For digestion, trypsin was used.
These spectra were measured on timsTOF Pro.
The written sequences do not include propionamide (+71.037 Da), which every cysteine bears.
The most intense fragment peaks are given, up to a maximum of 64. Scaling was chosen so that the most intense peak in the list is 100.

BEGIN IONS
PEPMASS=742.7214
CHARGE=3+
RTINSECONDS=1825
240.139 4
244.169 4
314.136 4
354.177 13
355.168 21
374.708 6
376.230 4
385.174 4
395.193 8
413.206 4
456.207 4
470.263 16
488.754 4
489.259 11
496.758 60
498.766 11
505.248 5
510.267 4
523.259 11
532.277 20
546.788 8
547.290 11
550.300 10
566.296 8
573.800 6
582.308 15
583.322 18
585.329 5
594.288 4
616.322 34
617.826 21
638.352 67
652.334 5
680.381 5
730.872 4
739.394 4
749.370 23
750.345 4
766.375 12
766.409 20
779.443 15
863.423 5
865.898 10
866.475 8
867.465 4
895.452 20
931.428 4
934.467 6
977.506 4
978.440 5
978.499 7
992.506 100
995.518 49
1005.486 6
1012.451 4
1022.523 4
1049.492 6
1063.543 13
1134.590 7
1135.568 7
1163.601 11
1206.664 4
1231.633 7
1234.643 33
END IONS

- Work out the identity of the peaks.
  [(244.169, "y2"), (470.263, "y4"), (638.352, "y6"), (766.409, "y7"), (895.452, "y8"), (992.506, "y9"), (496.758, "y9^2"), (1063.543, "y10"), (532.277, "y10^2"), (1134.590, "y11"), (1231.633, "y12"), (616.322, "y12^2"), (583.322, "b5"), (680.381, "b6"), (779.443, "b7"), (866.475, "b8"), (995.518, "b9"), (546.788, "b10^2"), (1163.601, "b11"), (582.308, "b11^2"), (1234.643, "b12"), (617.826, "b12^2"), (730.872, "b14^2"), (374.708, "y7-18^2"), (566.296, "b5-17"), (977.506, "b9-18"), (978.499, "b9-17"), (489.259, "b9-18^2"), (573.800, "b11-17^2"), (314.136, "int SEP"), (354.177, "int PQQ"), (385.174, "int SEPA"), (395.193, "int PAPE"), (413.206, "int PVSE"), (550.300, "int PQQPV"), (594.288, "int PAAPEQ")]

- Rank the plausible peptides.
  * TKPQQPVSEPAAPEQPAPEPK (confidence 0.99)

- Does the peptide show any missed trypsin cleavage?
  Missed sites: 0.